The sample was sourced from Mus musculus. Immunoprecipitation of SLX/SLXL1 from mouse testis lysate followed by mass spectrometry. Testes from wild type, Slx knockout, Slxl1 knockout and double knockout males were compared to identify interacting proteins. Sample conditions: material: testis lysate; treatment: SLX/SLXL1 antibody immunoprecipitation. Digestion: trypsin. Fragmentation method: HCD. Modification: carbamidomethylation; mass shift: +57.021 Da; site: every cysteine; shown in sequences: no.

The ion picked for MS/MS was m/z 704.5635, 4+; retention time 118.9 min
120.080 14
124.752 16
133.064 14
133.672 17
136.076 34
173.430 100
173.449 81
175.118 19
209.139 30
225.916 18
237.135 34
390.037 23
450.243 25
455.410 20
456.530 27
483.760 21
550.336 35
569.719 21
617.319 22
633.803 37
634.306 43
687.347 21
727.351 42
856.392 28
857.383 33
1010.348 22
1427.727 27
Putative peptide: HVVETMGLFHDMVSESCENYFQR
Probability correct: 0.90
PTMs: only the fixed ones | Intensity explained: 37% | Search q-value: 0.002 | Species: Mus musculus | Observed mass: 2814.225 Da | Stretches of unproven order: H1-V2, V3-D11, M12-C17, N19-Y20, F21-Q22
Fragment assignments:
Imm-F 120.080
Imm-Y 136.076
y1 175.118
a2 209.139
b2 237.135
y3 450.243
b11++ 633.803
b11++ M+1 634.306
y5 727.351
y6 856.392